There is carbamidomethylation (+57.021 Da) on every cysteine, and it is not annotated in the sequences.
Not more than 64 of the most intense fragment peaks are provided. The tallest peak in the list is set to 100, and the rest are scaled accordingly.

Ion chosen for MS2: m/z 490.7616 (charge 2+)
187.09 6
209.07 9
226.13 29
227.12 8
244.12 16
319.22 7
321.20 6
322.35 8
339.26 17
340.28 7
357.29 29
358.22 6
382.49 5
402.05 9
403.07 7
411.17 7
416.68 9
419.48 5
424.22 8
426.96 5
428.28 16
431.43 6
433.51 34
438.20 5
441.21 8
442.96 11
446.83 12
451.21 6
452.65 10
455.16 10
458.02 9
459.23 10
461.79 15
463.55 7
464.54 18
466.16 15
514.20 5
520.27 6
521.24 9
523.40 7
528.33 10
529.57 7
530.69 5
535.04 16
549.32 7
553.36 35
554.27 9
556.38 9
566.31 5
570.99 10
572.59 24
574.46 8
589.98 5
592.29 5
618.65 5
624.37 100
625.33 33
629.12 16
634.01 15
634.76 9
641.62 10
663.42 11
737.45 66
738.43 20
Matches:
* DKIASFGSR (0.99)
PTMs: none
Monoisotopic mass: 979.5087 Da
Precursor mass error: -0.0 ppm
Matched intensity: 50%
Bond coverage: 6 of 8
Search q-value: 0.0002
Species: Schizosaccharomyces pombe
Precursor neutral mass: 979.509 Da
Residues the ladder does not order: G7-R9
Annotation:
b2-18	226.13
b2	244.12
y3	319.22
b3-18	339.26
b3	357.29
b3 isotope	358.22
b4	428.28
y8^2	433.51
y4	466.16
y5	553.36
y5 isotope	554.27
y6	624.37
y6 isotope	625.33
y7	737.45
y7 isotope	738.43

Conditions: This sample is of Schizosaccharomyces pombe OY26 origin. Conditions of this sample: strain: oy26; material: whole cell lysate; extract: in-gel digest with AspN. The peptides result from digestion with Asp-N. Mass spectrometer LTQ Orbitrap Elite, fragmentation CID. Fragments were measured at unit resolution, so match them within 0.5 m/z.